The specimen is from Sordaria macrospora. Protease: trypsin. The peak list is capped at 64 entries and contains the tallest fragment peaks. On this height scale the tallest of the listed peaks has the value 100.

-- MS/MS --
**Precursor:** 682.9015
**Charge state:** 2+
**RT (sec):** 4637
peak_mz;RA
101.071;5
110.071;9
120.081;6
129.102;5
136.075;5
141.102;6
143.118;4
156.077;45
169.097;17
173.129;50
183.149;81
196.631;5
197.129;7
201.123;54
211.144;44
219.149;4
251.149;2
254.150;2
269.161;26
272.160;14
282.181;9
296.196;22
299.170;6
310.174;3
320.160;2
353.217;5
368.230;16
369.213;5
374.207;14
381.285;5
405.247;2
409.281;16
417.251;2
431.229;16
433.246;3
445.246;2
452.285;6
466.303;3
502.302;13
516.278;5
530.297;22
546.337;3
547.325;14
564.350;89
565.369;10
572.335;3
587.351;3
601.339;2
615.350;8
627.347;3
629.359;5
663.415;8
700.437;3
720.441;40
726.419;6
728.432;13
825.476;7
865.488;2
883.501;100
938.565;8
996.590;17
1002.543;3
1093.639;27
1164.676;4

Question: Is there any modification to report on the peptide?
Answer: No modifications to list.

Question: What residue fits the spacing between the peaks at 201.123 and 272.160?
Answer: The residue matching the gap of 71.037 is alanine (A), residue mass 71.037.

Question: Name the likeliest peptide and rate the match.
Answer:
1. SIAPIYGVPVVLH	very strong

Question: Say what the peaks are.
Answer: imm. H 110.071 | imm. Y 136.075 | int. AP-CO 141.102 | y1 156.077 | int. AP 169.097 | a2 173.129 | int. PI-CO 183.149 | int. VP 197.129 | b2 201.123 | int. PI 211.144 | y2-H2O 251.149 | b3-H2O 254.150 | y2 269.161 | b3 272.160 | int. IAP 282.181 | int. VPV 296.196 | int. YGV 320.160 | int. GVPV 353.217 | y3 368.230 | b4 369.213 | int. PIY 374.207 | int. PVVL 409.281 | int. PIYG 431.229 | int. IYGV 433.246 | int. APIY 445.246 | int. PIYGV 530.297 | y10²⁺ 547.325 | y5 564.350 | b6-H2O 627.347 | y6 663.415 | y7 720.441 | y8 883.501 | y9 996.590 | y10 1093.639 | y11 1164.676

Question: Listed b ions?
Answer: b2, b3 and b4.